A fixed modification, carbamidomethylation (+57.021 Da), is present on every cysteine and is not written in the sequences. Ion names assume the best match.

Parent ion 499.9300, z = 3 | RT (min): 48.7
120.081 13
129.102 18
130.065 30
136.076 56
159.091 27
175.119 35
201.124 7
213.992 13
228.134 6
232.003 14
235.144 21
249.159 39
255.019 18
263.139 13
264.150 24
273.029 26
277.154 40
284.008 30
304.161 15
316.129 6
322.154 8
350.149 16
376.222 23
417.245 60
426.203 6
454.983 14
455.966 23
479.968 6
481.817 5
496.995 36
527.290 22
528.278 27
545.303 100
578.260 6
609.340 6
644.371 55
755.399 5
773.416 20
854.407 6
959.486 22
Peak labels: 175.12 is y1 +R, 304.16 is y2 +E, 417.25 is y3 +L, 545.30 is y4 +Q, 644.37 is y5 +V, 773.42 is y6 +E, 959.49 is y7 +W, 277.15 is b2 +IY, 376.22 is b3 +V, 854.41 is b6 +YWE, 527.29 is y4-H2O, 528.28 is y4-NH3, 264.15 is y4-H2O^2+, 755.40 is y6-H2O, 249.16 is a2, 228.13 is int VQ, 235.14 is int YV-CO, 263.14 is int YV, 316.13 is int WE, 322.15 is int YW-CO, 350.15 is int YW, 426.20 is int YVY, 578.26 is int VYWE, 136.08 is immonium Y, 159.09 is immonium W
Top hit: IYVYWEVQLER (confidence 0.99)
Chemical formula: C72H104N16O19
Monoisotopic mass: 1496.7664 Da
Precursor error: +1.2 ppm
Bonds covered: 9 of 10
Observed mass: 1496.768 Da
Residues the ladder does not order: I1-Y2

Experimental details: organism=Homo sapiens. Digestion was done with trypsin. Fragmentation mode: HCD.